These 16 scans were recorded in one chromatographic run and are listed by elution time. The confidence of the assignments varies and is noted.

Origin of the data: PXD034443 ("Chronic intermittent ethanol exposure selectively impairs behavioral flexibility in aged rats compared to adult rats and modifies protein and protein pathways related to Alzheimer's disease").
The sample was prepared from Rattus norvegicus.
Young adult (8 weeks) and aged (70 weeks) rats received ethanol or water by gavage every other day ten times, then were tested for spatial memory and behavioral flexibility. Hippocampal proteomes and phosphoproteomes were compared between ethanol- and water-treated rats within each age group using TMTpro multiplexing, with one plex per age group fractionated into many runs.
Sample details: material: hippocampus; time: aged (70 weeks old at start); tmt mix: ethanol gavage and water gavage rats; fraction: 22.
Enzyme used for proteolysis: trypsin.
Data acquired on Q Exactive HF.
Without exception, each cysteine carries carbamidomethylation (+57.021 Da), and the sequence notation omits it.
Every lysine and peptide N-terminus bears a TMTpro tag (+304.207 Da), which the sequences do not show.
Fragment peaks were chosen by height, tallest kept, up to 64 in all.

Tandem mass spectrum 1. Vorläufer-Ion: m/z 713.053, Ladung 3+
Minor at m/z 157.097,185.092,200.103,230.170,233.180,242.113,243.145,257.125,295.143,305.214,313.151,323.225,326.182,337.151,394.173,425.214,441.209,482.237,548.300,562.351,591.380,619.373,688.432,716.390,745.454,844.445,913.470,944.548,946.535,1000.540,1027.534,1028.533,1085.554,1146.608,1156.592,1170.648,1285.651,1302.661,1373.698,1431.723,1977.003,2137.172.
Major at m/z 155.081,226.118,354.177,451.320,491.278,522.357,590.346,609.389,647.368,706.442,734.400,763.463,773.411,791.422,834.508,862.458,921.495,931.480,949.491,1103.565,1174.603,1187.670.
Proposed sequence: GEVGSGASPGAQAGPSAK as its M+1 isotope
Match confidence: 90%
Other candidates: nothing close
Chemical formula: C78[13C]14H152N22[15N]4O31 | Protein: Ubiquitin carboxyl-terminal hydrolase 19 (Usp19, Q6J1Y9)
Annotation: 155.081 [int. PG]; 157.097 [int. VG]; 185.092 [int. SP]; 200.103 [int. AQ]; 226.118 [int. PGA]; 242.113 [int. SPG]; 257.125 [int. GAQ]; 305.214 [whole tag]; 313.151 [int. GASP]; 354.177 [int. PGAQ]; 425.214 [int. PGAQA]; 451.320 [y1]; 482.237 [int. PGAQAG]; 491.278 [b2]; 522.357 [y2]; 562.351 [a3]; 590.346 [b3]; 591.380 [y3-H2O]; 609.389 [y3]; 619.373 [a4]; 647.368 [b4]; 688.432 [y4-H2O]; 706.442 [y4]; 716.390 [b5-H2O]; 734.400 [b5]; 745.454 [y5-H2O]; 763.463 [y5]; 773.411 [b6-H2O]; 791.422 [b6]; 834.508 [y6]; 844.445 [b7-H2O]; 862.458 [b7]; 921.495 [a8]; 931.480 [b8-H2O]; 944.548 [y7-H2O]; 949.491 [b8]; 1028.533 [b9-H2O]; 1085.554 [b10-H2O]; 1103.565 [b10]; 1146.608 [a11]; 1156.592 [b11-H2O]; 1170.648 [y10-NH3]; 1174.603 [b11]; 1187.670 [y10]; 1302.661 [b12]; 1373.698 [b13]

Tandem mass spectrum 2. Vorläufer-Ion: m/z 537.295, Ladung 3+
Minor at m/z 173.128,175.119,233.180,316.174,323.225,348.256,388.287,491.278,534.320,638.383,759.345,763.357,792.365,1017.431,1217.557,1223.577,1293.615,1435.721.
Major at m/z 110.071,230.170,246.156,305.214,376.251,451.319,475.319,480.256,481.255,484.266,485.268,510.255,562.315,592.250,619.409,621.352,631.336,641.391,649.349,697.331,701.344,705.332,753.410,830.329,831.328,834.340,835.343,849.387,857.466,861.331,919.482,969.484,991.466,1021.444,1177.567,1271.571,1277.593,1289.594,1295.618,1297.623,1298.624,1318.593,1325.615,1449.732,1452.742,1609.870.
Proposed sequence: AVYDTDPAK plus a sodium ion in place of a proton (+21.982 Da), site not determined
Match confidence: 90%
Other candidates: nothing close
Protein: Glycolipid transfer protein (GLTP, B0BNM9)
Annotation: 305.214 [whole tag]; 348.256 [a1]; 376.251 [b1]; 451.319 [y1]; 475.319 [b2]; 619.409 [y3]; 638.383 [b3]; 753.410 [b4]; 857.466 [y5]; 991.466 [b6]; 1609.870 [parent]

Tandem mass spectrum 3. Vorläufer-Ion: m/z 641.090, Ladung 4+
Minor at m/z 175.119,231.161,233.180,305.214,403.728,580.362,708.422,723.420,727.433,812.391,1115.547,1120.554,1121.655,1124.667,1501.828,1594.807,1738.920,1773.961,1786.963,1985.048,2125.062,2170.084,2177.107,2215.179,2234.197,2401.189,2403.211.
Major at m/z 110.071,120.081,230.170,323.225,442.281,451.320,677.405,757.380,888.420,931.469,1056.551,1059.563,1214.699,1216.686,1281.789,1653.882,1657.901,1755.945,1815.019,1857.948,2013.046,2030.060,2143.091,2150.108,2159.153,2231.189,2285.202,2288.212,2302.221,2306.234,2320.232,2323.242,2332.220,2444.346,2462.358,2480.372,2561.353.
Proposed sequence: RFS[+79.9663]EGVLRPPSQDQEK
Match confidence: 95%
Other candidates: nothing close
Chemical formula: C96[13C]14H180N27[15N]4O36P | Protein: Tankyrase 1 binding protein 1 (Tnks1bp1, D3ZF26)
Annotation: 120.081 [imm F]; 231.161 [b1++]; 305.214 [whole tag]; 403.728 [b4-H3PO4++]; 451.320 [y1]; 580.362 [y2]; 677.405 [b3-H3PO4]; 708.422 [y3]; 1501.828 [y10]; 1755.945 [b13-H3PO4]; 1786.963 [y13]; 2013.046 [b15-H3PO4]

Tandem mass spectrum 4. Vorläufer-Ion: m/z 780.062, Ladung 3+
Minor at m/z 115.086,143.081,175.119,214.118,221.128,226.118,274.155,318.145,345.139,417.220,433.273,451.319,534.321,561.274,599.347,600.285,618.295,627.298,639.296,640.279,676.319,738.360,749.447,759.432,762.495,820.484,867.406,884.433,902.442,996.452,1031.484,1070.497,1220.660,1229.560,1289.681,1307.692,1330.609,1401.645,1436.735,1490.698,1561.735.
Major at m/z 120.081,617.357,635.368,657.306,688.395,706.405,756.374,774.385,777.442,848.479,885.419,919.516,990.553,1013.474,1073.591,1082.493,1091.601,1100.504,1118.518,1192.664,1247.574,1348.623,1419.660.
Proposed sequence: QTTAAAAATFSEQVGGGS[-18.0106]GGAGR
Match confidence: 25%
Other candidates: QTTAAAAATFS[-18.0106]EQVGGGSGGAGR, probability 10%
The doubt is over which residue is modified.
Annotation under the best match: 115.086 [int. AA-CO]; 120.081 [imm F]; 143.081 [int. AA]; 175.119 [y1]; 214.118 [int. AAA]; 345.139 [int. SEQ]; 417.220 [y5]; 433.273 [b1]; 534.321 [b2]; 600.285 [y8]; 617.357 [b3-H2O]; 635.368 [b3]; 639.296 [y9-H2O]; 640.279 [y9-NH3]; 657.306 [y9]; 688.395 [b4-H2O]; 706.405 [b4]; 738.360 [y10-H2O]; 749.447 [a5]; 756.374 [y10]; 759.432 [b5-H2O]; 774.385 [parent-NH3+++]; 777.442 [b5]; 820.484 [a6]; 848.479 [b6]; 867.406 [y11-NH3]; 884.433 [y11]; 919.516 [b7]; 990.553 [b8]; 996.452 [y12-NH3]; 1013.474 [y12]; 1073.591 [b9-H2O]; 1082.493 [y13-H2O]; 1091.601 [b9]; 1100.504 [y13]; 1220.660 [b10-H2O]; 1229.560 [y14-H2O]; 1247.574 [y14]; 1307.692 [b11-H2O]; 1330.609 [y15-H2O]; 1348.623 [y15]; 1401.645 [y16-H2O]; 1419.660 [y16]; 1436.735 [b12-H2O]; 1490.698 [y17]; 1561.735 [y18]

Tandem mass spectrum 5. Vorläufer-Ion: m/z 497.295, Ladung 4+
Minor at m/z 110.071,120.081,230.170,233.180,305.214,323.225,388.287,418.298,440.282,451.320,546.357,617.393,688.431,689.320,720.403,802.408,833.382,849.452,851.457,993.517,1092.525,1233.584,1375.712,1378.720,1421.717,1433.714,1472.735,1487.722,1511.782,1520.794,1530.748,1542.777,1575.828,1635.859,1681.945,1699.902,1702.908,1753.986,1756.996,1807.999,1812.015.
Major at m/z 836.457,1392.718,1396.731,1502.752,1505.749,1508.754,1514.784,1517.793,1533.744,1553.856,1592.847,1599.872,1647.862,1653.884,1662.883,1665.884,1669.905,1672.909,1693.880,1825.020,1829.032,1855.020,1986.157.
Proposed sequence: unassigned

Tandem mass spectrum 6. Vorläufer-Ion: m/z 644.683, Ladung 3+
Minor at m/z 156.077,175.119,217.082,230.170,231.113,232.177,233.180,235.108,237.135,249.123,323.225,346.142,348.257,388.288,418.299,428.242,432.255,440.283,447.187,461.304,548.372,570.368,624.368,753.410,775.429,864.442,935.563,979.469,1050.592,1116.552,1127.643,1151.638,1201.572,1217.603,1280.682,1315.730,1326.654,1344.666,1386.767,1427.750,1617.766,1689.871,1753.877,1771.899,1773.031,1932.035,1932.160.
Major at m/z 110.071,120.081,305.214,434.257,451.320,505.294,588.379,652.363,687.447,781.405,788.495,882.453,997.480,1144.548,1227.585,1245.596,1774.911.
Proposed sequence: EAFETDFTVHK
Match confidence: 99%
Other candidates: nothing close
Chemical formula: C76[13C]14H136N16[15N]4O26
Annotation: 110.071 [imm H]; 120.081 [imm F]; 217.082 [int. TD]; 231.113 [int. FT-H2O]; 237.135 [int. VH]; 249.123 [int. FT]; 305.214 [whole tag]; 434.257 [b1]; 451.320 [y1]; 505.294 [b2]; 570.368 [y2-H2O]; 588.379 [y2]; 624.368 [a3]; 652.363 [b3]; 687.447 [y3]; 753.410 [a4]; 781.405 [b4]; 788.495 [y4]; 864.442 [b5-H2O]; 882.453 [b5]; 935.563 [y5]; 979.469 [b6-H2O]; 997.480 [b6]; 1050.592 [y6]; 1116.552 [a7]; 1144.548 [b7]; 1151.638 [y7]; 1217.603 [a8]; 1227.585 [b8-H2O]; 1245.596 [b8]; 1280.682 [y8]; 1326.654 [b9-H2O]; 1344.666 [b9]; 1427.750 [y9]; 1932.035 [parent]

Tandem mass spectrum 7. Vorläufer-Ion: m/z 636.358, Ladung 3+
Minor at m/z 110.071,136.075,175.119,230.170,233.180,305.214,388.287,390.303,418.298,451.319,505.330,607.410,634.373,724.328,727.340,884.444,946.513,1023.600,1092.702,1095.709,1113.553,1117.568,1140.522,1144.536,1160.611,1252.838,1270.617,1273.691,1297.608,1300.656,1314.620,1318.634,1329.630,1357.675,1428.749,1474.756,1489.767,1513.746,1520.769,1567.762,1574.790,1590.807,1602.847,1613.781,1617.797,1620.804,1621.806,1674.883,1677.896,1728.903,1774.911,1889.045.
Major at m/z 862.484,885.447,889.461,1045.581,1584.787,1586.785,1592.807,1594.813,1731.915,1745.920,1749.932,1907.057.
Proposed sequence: LSEIDVSTEGVK, carrying a sodium ion in place of a proton (+21.982 Da) at an undetermined site
Match confidence: 40%
Other candidates: nothing close
Annotation: 305.214 [whole tag]; 390.303 [a1]; 418.298 [b1]; 451.319 [y1]; 505.330 [b2]; 607.410 [y3]; 634.373 [b3]; 862.484 [b5]; 946.513 [y6]; 1045.581 [y7]; 1160.611 [y8]; 1273.691 [y9]; 1300.656 [b9]; 1357.675 [b10]; 1489.767 [y11]; 1907.057 [parent]

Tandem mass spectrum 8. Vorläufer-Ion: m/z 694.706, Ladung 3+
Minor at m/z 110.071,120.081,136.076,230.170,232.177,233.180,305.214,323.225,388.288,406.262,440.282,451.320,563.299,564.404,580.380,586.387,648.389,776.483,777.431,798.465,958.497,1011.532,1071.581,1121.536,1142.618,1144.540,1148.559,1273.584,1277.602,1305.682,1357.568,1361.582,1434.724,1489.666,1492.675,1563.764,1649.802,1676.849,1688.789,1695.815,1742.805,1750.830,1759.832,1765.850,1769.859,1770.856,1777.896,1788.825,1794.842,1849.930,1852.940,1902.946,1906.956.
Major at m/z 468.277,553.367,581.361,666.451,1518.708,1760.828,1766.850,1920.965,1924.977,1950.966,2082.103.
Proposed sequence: TIEEYAICPDLK with a sodium ion in place of a proton (+21.982 Da) (unlocalised)
Match confidence: 40%
Other candidates: nothing close
Annotation: 136.076 [imm Y]; 305.214 [whole tag]; 406.262 [b1]; 451.320 [y1]; 563.299 [y7-NH3++]; 564.404 [y2]; 648.389 [b3]; 777.431 [b4]; 798.465 [y4]; 958.497 [y5]; 1011.532 [b6]; 1071.581 [y6]; 1142.618 [y7]; 1305.682 [y8]; 1434.724 [y9]; 1518.708 [b10]; 1563.764 [y10]; 1676.849 [y11]; 2082.103 [parent]

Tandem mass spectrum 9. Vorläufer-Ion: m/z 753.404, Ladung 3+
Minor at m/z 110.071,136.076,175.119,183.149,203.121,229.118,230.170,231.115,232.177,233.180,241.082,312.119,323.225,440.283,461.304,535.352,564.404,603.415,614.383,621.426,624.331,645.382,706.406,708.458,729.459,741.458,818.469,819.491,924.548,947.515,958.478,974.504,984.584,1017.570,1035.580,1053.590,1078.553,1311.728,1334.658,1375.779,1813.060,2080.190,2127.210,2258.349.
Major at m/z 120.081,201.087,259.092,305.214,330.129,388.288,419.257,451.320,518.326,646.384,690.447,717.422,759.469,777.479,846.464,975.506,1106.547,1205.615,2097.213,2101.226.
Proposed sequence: NVQAEEMVEFSS[-18.0106]GLK
Match confidence: 55%
Other candidates: NVQAEEMVEFS[-18.0106]SGLK, probability 35%
The doubt is over which residue is modified.
Annotation under the best match: 120.081 [imm F]; 201.087 [int. AE]; 203.121 [int. MV-CO]; 229.118 [int. VE]; 231.115 [int. MV]; 241.082 [int. EE-H2O]; 259.092 [int. EE]; 305.214 [whole tag]; 312.119 [int. AEE-H2O]; 330.129 [int. AEE]; 419.257 [b1]; 451.320 [y1]; 518.326 [b2]; 564.404 [y2]; 603.415 [y3-H2O]; 621.426 [y3]; 646.384 [b3]; 690.447 [y4]; 717.422 [b4]; 759.469 [y5-H2O]; 777.479 [y5]; 818.469 [a5]; 846.464 [b5]; 924.548 [y6]; 947.515 [a6]; 958.478 [b6-NH3]; 975.506 [b6]; 1035.580 [y7-H2O]; 1053.590 [y7]; 1078.553 [a7]; 1106.547 [b7]; 1205.615 [b8]; 1334.658 [b9]

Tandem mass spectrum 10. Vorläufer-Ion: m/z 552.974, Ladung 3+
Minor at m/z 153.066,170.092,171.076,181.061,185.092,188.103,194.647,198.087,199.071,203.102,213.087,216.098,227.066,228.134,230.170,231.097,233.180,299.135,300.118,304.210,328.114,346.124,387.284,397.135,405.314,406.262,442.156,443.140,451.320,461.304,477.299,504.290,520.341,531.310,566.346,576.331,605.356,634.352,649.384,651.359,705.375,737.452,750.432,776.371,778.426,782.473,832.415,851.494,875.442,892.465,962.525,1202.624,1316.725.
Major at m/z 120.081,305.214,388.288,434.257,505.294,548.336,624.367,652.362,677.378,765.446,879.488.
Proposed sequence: EAFLNTED[-18.0106]K
Match confidence: 85%
Other candidates: nothing close
Chemical formula: C62[13C]14H119N13[15N]4O23
Annotation: 120.081 [imm F]; 188.103 [int. NT-CO]; 198.087 [int. NT-H2O]; 199.071 [int. ED[-18.0106]-CO]; 203.102 [int. TE-CO]; 213.087 [int. TE-H2O]; 216.098 [int. NT]; 227.066 [int. ED[-18.0106]]; 228.134 [int. LN]; 231.097 [int. TE]; 305.214 [whole tag]; 328.114 [int. TED[-18.0106]]; 406.262 [a1]; 434.257 [b1]; 442.156 [int. NTED[-18.0106]]; 451.320 [y1]; 477.299 [a2]; 505.294 [b2]; 531.310 [y2-NH3]; 548.336 [y2]; 624.367 [a3]; 634.352 [b3-H2O]; 652.362 [b3]; 677.378 [y3]; 737.452 [a4]; 765.446 [b4]; 778.426 [y4]; 851.494 [a5]; 875.442 [y5-NH3]; 879.488 [b5]; 892.465 [y5]; 962.525 [b6-H2O]

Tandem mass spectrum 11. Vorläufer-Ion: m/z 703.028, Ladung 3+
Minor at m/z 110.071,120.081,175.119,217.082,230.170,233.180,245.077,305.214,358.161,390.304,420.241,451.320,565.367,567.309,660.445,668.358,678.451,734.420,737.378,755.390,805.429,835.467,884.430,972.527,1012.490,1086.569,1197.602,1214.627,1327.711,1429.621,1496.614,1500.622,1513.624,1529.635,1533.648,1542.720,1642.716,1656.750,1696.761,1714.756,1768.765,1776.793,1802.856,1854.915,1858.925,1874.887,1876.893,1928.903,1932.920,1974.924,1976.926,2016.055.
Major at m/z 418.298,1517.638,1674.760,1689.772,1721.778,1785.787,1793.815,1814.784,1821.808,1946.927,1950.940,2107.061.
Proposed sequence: unidentified

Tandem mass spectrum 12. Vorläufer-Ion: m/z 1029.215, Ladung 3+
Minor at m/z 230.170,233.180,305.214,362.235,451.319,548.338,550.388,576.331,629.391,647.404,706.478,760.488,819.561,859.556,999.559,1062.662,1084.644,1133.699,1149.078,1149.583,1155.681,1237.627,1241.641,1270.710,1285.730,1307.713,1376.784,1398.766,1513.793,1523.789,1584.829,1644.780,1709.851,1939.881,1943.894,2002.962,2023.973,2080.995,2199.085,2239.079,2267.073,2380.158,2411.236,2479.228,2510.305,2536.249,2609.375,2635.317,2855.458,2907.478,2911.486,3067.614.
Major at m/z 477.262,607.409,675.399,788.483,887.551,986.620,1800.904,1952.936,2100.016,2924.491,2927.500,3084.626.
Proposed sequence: GDVVLVVPSDSEADQDAGWLVGVK with a sodium ion in place of a proton (+21.982 Da); the site is not settled
Match confidence: 90%
Other candidates: nothing close
Protein: Amphiphysin (Amph, O08838)
Annotation: 305.214 [whole tag]; 362.235 [b1]; 451.319 [y1]; 477.262 [b2]; 548.338 [a3]; 550.388 [y2]; 576.331 [b3]; 607.409 [y3]; 647.404 [a4]; 675.399 [b4]; 706.478 [y4]; 760.488 [a5]; 788.483 [b5]; 819.561 [y5]; 859.556 [a6]; 887.551 [b6]; 986.620 [b7]; 1062.662 [y7]; 1133.699 [y8]; 1149.583 [y19++]; 1285.730 [b10]; 1376.784 [y10]; 1513.793 [y11]; 1584.829 [y12]; 1709.851 [b14]; 1800.904 [y14]; 1952.936 [b16]; 2002.962 [y16]; 2023.973 [b17]; 2080.995 [b18]; 2100.016 [y17]; 2199.085 [y18]; 2239.079 [a19]; 2267.073 [b19]; 2380.158 [b20]; 2411.236 [y20]; 2479.228 [b21]; 2510.305 [y21]; 2536.249 [b22]; 2609.375 [y22]; 2635.317 [b23]

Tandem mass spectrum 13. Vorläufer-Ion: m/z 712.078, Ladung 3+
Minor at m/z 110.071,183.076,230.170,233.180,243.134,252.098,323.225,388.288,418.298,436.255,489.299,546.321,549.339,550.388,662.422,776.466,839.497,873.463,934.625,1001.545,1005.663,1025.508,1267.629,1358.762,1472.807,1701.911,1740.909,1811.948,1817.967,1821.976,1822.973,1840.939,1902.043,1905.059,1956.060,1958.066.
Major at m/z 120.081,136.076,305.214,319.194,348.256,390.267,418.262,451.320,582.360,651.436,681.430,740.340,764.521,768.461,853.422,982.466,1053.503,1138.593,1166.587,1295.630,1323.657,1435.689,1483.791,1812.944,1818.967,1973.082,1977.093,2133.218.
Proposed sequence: MLLNPVQVFDVTK plus a sodium ion in place of a proton (+21.982 Da), site not determined
Match confidence: 40%
Other candidates: nothing close
Annotation: 120.081 [imm F]; 305.214 [whole tag]; 436.255 [b1]; 451.320 [y1]; 549.339 [b2]; 651.436 [y3]; 662.422 [b3]; 776.466 [b4]; 1358.762 [y9]; 1472.807 [y10]; 1483.791 [b10]

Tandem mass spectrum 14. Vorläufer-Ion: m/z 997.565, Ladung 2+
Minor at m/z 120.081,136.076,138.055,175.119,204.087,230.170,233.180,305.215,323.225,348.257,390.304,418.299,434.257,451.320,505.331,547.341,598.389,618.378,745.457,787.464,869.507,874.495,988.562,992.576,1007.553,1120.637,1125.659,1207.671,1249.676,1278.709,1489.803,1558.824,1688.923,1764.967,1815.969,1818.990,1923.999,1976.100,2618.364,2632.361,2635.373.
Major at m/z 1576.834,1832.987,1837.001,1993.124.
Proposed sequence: ISPNASLFDAVSSLIR
Match confidence: 99%
Other candidates: nothing close
Chemical formula: C83[13C]7H149N21[15N]2O27 | Protein: 5'-AMP-activated protein kinase subunit gamma-1 (Prkag1, P80385)
Annotation: 120.081 [imm F]; 175.119 [y1]; 305.215 [whole tag]; 390.304 [a1]; 418.299 [b1]; 505.331 [b2]; 745.457 [y7]; 787.464 [b5]; 874.495 [b6]; 988.562 [parent-H2O++]; 1007.553 [y9]; 1120.637 [y10]; 1207.671 [y11]; 1249.676 [b9]; 1278.709 [y12]; 1489.803 [y14]; 1558.824 [y15-H2O]; 1576.834 [y15]; 1688.923 [b14-H2O]

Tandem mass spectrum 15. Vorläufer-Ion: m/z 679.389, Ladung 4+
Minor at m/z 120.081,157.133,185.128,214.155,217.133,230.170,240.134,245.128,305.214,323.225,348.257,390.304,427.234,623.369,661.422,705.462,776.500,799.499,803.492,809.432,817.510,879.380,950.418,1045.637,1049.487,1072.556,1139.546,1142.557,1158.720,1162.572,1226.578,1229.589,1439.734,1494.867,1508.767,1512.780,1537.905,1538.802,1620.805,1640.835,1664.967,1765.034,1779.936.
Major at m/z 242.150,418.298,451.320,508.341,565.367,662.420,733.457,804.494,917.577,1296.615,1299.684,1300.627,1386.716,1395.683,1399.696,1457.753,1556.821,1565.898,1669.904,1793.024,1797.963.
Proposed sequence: not identified

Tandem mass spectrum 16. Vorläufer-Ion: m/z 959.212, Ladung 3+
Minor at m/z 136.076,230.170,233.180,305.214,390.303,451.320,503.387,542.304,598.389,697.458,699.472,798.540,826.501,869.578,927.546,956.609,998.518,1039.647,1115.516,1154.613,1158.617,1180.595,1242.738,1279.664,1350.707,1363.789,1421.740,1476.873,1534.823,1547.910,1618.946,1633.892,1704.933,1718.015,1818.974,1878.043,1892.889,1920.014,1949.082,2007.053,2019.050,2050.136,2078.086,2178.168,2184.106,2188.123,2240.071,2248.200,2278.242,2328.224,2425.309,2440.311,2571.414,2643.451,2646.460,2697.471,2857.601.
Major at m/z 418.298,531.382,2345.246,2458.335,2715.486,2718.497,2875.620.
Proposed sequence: no peptide assigned